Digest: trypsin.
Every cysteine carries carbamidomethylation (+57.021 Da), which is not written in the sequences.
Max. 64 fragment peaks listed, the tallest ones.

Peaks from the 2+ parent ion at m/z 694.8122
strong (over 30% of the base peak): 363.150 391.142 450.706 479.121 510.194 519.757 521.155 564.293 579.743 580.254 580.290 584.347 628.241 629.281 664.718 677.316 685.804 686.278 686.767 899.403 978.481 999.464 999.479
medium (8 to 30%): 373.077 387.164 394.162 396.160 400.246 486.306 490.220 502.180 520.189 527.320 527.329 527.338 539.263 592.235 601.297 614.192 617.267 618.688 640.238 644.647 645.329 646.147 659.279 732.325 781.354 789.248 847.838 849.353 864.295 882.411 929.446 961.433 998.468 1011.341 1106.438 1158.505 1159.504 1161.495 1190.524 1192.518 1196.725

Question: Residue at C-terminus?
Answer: Arginine, written R.

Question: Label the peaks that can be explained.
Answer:
y5 527.329
y7 899.403
y8 998.468
y9 1158.505
y9 2+ 579.743
y10 2+ 629.281
b3 391.142
b4 490.220
a3 363.150
p-H2O 2+ 685.804
y9 isotope 1159.504

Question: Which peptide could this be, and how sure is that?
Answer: MVCVEY[+79.9663]PGVVR - 0.99

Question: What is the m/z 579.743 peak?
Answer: The m/z 579.743 peak is y9 2+, meaning the last 9 residues (CVEYPGVVR), charge 2+.

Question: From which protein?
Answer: General transcription factor 3C polypeptide 5 (GTF3C5, Q9Y5Q8), residues 24 to 34.